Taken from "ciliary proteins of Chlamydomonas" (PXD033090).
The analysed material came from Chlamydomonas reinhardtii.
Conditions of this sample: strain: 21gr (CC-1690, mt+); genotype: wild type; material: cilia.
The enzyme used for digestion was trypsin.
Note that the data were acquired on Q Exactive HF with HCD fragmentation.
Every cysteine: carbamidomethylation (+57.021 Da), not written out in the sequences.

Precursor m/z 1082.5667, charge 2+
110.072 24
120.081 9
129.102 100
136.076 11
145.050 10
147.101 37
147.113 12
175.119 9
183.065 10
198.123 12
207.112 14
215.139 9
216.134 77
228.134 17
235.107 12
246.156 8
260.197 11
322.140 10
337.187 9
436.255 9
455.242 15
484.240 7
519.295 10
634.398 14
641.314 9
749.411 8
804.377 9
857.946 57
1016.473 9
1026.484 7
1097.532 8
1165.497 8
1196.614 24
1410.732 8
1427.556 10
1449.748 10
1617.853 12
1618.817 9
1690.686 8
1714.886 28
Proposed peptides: {"SFSKPPAAVQTTMEAVCVLK": "probable, 90%"}
Modifications: only the fixed ones
Formula: C95H158N24O29S2
Precursor error: +5.6 ppm
Matched intensity: 43%
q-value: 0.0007
Organism: Chlamydomonas reinhardtii
Observed mass: 2163.119 Da
Order taken from the database: S1-F2, P5-A7, A8-V16, C17-V18
Marked peaks:
147.113	y1
260.197	y2
519.295	y4
1449.748	y13
1714.886	y16
857.946	y16++
235.107	b2
322.140	b3
129.102	y1-H2O
207.112	a2
337.187	int PPAA
436.255	int PPAAV
120.081	imm(F)